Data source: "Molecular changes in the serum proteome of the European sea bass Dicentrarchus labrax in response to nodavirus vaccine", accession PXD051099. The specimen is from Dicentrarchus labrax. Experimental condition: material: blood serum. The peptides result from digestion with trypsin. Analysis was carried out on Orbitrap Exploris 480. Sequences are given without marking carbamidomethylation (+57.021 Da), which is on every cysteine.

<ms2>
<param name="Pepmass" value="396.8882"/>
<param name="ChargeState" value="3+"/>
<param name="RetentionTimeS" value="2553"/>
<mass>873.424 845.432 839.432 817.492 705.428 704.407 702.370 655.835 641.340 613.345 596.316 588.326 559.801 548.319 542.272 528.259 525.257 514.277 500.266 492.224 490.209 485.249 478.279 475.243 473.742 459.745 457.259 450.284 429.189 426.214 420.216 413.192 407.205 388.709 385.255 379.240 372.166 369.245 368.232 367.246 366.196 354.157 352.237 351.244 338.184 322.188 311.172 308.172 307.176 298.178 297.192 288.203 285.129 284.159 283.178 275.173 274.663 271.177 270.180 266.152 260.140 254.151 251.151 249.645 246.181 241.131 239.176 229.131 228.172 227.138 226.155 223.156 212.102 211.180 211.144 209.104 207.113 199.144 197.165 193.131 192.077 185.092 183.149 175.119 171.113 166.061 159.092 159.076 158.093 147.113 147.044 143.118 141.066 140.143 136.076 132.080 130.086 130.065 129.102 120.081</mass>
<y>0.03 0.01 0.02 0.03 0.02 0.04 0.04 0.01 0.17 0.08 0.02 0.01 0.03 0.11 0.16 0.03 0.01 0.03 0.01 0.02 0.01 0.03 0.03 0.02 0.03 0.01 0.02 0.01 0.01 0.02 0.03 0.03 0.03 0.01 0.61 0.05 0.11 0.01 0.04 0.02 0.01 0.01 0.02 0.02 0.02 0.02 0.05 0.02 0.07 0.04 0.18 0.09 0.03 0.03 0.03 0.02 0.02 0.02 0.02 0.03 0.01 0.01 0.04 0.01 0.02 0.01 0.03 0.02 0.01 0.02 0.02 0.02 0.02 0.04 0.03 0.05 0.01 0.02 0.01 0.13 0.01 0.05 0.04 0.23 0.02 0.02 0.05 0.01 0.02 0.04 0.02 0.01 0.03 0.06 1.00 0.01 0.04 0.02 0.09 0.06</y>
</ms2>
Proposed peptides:
- YAHIGVYPLR: 99%
Modifications: none; Chemical formula: C57H85N15O13; Share of listed intensity explained: 64%
Peak assignments: 136.08 is Y immonium | 143.12 is int. IG-CO | 158.09 is y_1-NH3 | 171.11 is int. IG | 175.12 is y_1 | 183.15 is int. PL-CO | 193.13 is y_3++ | 207.11 is a_2 | 209.10 is int. AH | 211.14 is int. PL | 223.16 is int. HI-CO | 251.15 is int. HI | 266.15 is y_4-NH3++ | 270.18 is int. IGV | 271.18 is y_2-NH3 | 274.66 is y_4++ | 288.20 is y_2 | 308.17 is int. HIG | 322.19 is int. AHI | 354.16 is b_3-H2O | 367.25 is y_3-H2O | 368.23 is y_3-NH3 | 372.17 is b_3 | 385.26 is y_3 | 457.26 is a_4 | 485.25 is b_4 | 514.28 is a_5 | 542.27 is b_5 | 548.32 is y_4 | 613.35 is a_6 | 641.34 is b_6 | 704.41 is y_6 | 817.49 is y_7